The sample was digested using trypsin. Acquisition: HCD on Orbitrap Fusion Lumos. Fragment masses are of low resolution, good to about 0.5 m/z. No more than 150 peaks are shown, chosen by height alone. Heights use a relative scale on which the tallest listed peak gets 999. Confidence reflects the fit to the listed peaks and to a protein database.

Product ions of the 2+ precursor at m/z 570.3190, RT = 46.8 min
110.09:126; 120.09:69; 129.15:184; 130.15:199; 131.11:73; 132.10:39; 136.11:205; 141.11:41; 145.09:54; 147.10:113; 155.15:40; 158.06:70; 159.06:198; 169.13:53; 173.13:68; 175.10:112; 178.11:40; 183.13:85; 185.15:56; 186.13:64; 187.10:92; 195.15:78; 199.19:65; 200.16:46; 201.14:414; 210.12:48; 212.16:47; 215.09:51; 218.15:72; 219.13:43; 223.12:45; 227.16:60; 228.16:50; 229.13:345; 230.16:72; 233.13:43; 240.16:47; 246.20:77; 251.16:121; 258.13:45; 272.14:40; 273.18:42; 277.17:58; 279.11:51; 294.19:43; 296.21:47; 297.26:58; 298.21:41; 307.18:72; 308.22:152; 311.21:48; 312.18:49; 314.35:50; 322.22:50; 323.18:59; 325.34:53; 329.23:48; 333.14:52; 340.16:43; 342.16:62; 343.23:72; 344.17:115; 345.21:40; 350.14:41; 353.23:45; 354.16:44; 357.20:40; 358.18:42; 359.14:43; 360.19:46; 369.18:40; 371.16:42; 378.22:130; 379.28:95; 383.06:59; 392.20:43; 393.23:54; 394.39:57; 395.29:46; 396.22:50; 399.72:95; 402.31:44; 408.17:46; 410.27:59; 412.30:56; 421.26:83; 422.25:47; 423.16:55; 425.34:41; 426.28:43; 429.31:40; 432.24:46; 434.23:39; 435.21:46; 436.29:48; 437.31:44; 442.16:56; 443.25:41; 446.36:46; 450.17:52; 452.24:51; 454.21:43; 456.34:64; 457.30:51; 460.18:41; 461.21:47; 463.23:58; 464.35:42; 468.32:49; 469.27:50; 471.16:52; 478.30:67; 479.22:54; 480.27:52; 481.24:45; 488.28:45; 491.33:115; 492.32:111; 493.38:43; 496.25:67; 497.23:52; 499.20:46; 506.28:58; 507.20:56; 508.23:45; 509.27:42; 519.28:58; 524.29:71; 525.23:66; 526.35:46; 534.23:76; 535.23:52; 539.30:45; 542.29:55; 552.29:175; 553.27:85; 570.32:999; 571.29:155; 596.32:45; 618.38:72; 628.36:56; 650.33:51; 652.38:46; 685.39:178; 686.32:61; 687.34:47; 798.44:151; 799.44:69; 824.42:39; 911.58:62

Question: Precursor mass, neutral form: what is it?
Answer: 1138.623 Da. Working: subtract the proton mass 1.00728 from the m/z, then multiply by 2.

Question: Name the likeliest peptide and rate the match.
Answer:
1. DLILGHLAC(+57.02)K (confidence 99%)

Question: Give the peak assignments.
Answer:
147.10: y1
307.18: y2
378.22: y3
491.33: y4
628.36: y5
685.39: y6
798.44: y7
911.58: y8
229.13: b2
342.16: b3
129.15: y1-H2O
130.15: y1-NH3
360.19: y3-H2O
201.14: a2
110.09: imm(H)
686.32: y6 iso1
799.44: y7 iso1

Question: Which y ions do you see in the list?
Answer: y1, y2, y3, y4, y5, y6, y7 and y8.

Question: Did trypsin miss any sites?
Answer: Missed sites: 0.

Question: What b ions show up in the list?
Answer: b2 and b3.